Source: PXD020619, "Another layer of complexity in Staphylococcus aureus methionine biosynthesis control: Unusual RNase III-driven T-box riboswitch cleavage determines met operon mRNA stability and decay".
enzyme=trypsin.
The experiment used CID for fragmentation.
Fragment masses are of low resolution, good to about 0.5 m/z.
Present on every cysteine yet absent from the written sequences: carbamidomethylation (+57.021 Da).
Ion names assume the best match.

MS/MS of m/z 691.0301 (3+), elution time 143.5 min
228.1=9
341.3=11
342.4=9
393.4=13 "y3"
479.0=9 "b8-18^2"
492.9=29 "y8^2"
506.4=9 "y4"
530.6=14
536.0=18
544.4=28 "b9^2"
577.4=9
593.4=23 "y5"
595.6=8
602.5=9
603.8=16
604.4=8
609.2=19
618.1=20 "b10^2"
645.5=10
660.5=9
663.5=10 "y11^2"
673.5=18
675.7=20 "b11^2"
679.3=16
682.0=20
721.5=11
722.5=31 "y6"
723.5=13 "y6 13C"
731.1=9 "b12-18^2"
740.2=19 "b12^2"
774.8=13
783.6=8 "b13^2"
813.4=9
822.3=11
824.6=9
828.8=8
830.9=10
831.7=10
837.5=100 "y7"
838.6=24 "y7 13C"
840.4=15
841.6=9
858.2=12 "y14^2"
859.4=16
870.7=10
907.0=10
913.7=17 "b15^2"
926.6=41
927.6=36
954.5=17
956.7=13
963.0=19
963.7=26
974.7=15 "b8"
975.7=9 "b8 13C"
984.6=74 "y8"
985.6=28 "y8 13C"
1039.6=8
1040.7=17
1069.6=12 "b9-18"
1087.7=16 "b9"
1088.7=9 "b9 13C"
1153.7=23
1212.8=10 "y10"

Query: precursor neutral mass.
2070.068 Da, the result of (m/z minus 1.00728) times 3.

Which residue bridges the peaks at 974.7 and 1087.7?
Delta = 113.0; match: leucine or isoleucine (L/I) (residue mass 113.1).

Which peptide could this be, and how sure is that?
EKVNQFLDLFDESLFVK
Assignment confidence: 99%

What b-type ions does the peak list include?
b8, b9, b10, b11, b12, b13 and b15.

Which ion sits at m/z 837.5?
That's y7 at m/z 837.5, in other words the last 7 residues (DESLFVK), charge 1+.

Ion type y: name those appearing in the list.
y3, y4, y5, y6, y7, y8, y10, y11 and y14.

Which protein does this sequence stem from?
Orotidine 5'-phosphate decarboxylase (pyrF, A6QGA5), residues 15 to 31.